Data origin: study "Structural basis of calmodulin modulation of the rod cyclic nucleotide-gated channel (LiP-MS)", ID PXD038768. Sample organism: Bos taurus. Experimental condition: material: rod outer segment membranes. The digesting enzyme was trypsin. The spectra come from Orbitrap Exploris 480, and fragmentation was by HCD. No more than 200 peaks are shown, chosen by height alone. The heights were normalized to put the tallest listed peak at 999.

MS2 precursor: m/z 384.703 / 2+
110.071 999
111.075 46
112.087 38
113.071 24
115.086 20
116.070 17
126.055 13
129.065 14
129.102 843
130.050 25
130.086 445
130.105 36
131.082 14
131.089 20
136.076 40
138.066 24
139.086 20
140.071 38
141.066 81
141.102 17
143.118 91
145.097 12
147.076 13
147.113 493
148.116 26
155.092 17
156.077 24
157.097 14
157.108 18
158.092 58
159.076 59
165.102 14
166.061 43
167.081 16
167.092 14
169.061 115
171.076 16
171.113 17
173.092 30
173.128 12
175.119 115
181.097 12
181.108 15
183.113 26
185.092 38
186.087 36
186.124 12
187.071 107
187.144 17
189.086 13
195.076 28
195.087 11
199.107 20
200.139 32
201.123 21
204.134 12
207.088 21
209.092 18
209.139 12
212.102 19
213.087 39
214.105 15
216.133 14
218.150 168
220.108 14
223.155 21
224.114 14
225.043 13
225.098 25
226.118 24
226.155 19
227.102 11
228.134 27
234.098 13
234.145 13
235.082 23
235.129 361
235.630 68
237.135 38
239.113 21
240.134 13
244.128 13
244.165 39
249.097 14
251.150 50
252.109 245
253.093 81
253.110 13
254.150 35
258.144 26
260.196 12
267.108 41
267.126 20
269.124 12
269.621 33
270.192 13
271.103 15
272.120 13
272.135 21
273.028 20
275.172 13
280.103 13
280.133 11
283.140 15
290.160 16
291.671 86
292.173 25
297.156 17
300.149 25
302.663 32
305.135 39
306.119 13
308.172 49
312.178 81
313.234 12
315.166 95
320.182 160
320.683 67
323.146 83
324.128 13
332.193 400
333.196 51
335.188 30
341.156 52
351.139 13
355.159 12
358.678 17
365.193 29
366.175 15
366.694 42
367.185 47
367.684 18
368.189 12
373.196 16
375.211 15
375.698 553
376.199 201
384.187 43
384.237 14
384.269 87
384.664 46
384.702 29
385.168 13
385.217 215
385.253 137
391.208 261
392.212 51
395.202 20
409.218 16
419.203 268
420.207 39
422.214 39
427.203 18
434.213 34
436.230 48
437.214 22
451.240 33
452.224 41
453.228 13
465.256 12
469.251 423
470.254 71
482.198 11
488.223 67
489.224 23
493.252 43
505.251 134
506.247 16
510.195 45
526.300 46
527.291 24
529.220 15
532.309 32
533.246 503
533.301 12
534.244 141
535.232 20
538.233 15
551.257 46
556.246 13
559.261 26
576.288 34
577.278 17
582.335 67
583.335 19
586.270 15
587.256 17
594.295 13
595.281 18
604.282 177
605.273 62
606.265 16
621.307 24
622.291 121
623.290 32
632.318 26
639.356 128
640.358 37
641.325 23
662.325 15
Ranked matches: {"EGLHNAK": "99%"}
Modifications: none
Formula: C32H53N11O11
Monoisotopic mass: 767.3926 Da
Intensity explained: 67%
Bond coverage: 6 of 6
Source protein: Hexokinase-1 (HK1, P27595)
Location: 347-353
Observed mass: 767.391 Da
Interpreted peaks: 110.071: Imm-H, 111.075: Imm-H M+1, 129.102: y1-H2O, 130.086: y1-NH3, 130.105: y1-H2O M+1, 131.089: y1-NH3 M+1, 143.118: int. GL-CO, 147.113: y1, 148.116: y1 M+1, 158.092: int. NA-CO, 159.076: a2, 169.061: b2-H2O, 171.113: int. GL, 186.087: int. NA, 187.071: b2, 200.139: y2-H2O, 201.123: y2-NH3, 218.150: y2, 223.155: int. LH-CO, 224.114: int. HN-CO, 235.129: y4++, 235.630: y4++ M+1, 251.150: int. LH, 252.109: int. HN, 253.110: int. HN M+1, 267.126: b5-H2O++, 291.671: y5++, 292.173: y5++ M+1, 308.172: int. GLH, 315.166: y3-NH3, 320.182: y6++, 320.683: y6++ M+1, 323.146: int. HNA, 332.193: y3, 333.196: y3 M+1, 365.193: int. LHN, 375.698: precursor-H2O++, 376.199: precursor-H2O++ M+1, 384.702: precursor++, 409.218: a4, 419.203: b4-H2O, 420.207: b4-H2O M+1, 422.214: int. GLHN, 436.230: int. LHNA, 437.214: b4, 451.240: y4-H2O, 452.224: y4-NH3, 453.228: y4-NH3 M+1, 469.251: y4, 470.254: y4 M+1, 533.246: b5-H2O, 551.257: b5, 582.335: y5, 583.335: y5 M+1, 594.295: a6, 604.282: b6-H2O, 605.273: b6-NH3, 622.291: b6, 623.290: b6 M+1, 639.356: y6, 640.358: y6 M+1